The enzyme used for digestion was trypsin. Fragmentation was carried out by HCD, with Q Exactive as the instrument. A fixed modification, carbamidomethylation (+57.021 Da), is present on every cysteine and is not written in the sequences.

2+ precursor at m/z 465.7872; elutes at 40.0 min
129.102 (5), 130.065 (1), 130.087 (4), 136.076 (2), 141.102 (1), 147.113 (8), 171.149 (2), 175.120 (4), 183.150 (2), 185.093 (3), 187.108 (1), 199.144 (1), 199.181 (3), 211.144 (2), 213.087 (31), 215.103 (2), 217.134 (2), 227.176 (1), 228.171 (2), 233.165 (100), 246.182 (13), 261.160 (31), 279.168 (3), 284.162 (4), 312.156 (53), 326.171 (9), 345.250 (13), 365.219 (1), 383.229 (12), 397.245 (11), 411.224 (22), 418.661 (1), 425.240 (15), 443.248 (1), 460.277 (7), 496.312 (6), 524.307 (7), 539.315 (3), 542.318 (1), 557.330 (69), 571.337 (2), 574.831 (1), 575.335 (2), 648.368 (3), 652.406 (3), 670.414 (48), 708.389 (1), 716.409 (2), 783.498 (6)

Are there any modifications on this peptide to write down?
Yes. To be listed: deamidation on N5.

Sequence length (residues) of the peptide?
8 residues in total.

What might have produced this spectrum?
FIIPN(deam)VVK (firm, 99%)

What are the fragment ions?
{"a2": 233.17, "y5": 557.33, "internal PN(deam)V": 312.16, "y6": 670.41, "internal PN(deam)": 213.09, "b2": 261.16, "internal PN(deam)VV": 411.22, "internal IPN(deam)V": 425.24, "y3": 345.25, "y2": 246.18, "internal IPN(deam)": 326.17, "y1": 147.11, "y4": 460.28, "y7": 783.50, "y1-18": 129.10, "y1-17": 130.09, "internal PN(deam)-28": 185.09, "y5^2": 279.17, "internal II-28": 199.18, "y2-18": 228.17, "internal IP-28": 183.15, "internal IP": 211.14, "internal N(deam)V": 215.10, "internal VV-28": 171.15, "internal VV": 199.14, "internal N(deam)V-28": 187.11, "y4-17": 443.25, "internal II": 227.18}